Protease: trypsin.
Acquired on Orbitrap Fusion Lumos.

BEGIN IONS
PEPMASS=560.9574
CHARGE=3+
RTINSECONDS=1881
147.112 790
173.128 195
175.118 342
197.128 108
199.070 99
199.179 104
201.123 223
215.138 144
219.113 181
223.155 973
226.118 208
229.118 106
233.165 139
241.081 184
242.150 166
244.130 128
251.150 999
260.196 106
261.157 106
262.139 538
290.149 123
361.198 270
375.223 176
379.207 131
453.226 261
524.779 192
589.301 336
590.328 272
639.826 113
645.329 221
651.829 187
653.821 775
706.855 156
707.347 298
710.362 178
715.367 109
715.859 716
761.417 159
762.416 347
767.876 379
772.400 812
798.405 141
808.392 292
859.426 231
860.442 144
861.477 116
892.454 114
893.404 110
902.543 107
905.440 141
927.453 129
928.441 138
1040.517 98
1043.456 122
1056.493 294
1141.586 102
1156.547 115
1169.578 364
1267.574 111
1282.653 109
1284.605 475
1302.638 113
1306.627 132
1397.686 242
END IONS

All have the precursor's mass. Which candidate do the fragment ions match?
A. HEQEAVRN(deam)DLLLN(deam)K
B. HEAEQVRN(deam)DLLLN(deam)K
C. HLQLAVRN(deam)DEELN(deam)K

Answer: C
The number of matched b and y ions is 8 for A, 8 for B and 14 for C.

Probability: 90%
What each peak is:
147.112 y1
201.123 internal-LN(deam)-CO
223.155 a2
229.118 internal-LN(deam)
242.150 internal-LQ
244.130 y2-H2O
251.150 b2
262.139 y2
361.198 b3-H2O
375.223 y3
379.207 b3
524.779 b9++
589.301 b10++
651.829 y11++
653.821 b11++
706.855 y12-H2O++
707.347 y12-NH3++
710.362 b12++
715.859 y12++
767.876 b13++
772.400 y13++
1306.627 b11